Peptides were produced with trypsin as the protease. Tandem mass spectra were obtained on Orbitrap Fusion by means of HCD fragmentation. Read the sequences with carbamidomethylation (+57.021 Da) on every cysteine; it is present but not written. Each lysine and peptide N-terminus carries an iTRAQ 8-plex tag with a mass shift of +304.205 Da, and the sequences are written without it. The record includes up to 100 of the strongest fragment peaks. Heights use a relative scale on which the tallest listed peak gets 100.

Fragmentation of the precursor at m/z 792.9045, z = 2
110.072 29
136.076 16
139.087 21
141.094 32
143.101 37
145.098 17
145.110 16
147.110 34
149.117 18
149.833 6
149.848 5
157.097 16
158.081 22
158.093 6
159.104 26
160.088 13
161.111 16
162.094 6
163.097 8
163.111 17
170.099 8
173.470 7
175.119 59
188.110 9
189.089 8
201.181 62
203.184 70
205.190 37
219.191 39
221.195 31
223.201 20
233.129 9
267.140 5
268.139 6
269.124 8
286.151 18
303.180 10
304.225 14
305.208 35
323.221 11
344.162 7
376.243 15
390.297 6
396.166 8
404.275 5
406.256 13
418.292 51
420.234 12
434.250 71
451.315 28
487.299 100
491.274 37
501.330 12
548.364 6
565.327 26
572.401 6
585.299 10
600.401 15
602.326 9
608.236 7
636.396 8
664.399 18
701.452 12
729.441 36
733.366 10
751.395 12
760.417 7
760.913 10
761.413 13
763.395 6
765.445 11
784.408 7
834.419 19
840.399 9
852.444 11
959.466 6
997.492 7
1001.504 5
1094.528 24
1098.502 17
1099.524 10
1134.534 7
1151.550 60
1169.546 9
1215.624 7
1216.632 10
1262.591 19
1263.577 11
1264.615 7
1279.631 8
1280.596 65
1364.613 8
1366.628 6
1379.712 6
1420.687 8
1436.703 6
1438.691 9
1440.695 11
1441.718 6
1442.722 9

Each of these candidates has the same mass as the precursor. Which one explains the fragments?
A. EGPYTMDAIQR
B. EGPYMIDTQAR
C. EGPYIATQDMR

Option A.

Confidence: confident, 99%
Labelled peaks:
* 487.30 = y4
* 434.25 = b1
* 1151.55 = y10
* 175.12 = y1
* 491.27 = b2
* 1094.53 = y9
* 834.42 = y7
* 286.15 = y2-NH3
* 1098.50 = b7
* 136.08 = imm. Y
* 406.26 = a1
* 751.40 = b4
* 852.44 = b5
* 733.37 = y6
* 585.30 = y5-NH3
* 303.18 = y2
* 1169.55 = b8
* 602.33 = y5
* 1264.62 = b9-H2O
* 997.49 = y8
* 608.24 = internal PYTMD
* 1134.53 = y10-NH3
* 158.09 = y1-NH3